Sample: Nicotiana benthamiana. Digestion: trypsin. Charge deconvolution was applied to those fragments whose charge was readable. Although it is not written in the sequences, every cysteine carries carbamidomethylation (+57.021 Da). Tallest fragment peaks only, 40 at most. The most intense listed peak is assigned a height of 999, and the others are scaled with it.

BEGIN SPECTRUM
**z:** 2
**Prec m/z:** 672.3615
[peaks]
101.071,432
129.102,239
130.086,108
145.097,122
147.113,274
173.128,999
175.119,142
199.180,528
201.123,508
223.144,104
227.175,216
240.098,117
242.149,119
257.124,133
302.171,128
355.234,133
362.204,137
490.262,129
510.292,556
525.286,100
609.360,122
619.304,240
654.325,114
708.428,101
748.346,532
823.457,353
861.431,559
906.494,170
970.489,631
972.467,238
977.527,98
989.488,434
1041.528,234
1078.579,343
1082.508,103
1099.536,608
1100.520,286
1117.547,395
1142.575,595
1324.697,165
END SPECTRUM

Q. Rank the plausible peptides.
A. LLQQLEEQSQK (confidence 0.99)

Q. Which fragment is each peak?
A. 147.11 y1 +K | 362.20 y3 +SQ | 490.26 y4 +Q | 619.30 y5 +E | 748.35 y6 +E | 861.43 y7 +L | 989.49 y8 +Q | 1117.55 y9 +Q | 227.18 b2 +LL | 355.23 b3 +Q | 129.10 y1-H2O | 130.09 y1-NH3 | 972.47 y8-NH3 | 1099.54 y9-H2O | 1100.52 y9-NH3 | 199.18 a2 | 242.15 internal LQ | 257.12 internal QQ | 101.07 imm(Q)

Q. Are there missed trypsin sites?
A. The peptide contains none.

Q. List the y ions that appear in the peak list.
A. y1, y3, y4, y5, y6, y7, y8 and y9.

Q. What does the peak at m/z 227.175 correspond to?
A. At m/z 227.175 the ion is b2, which denotes the first 2 residues (LL), charge 1+.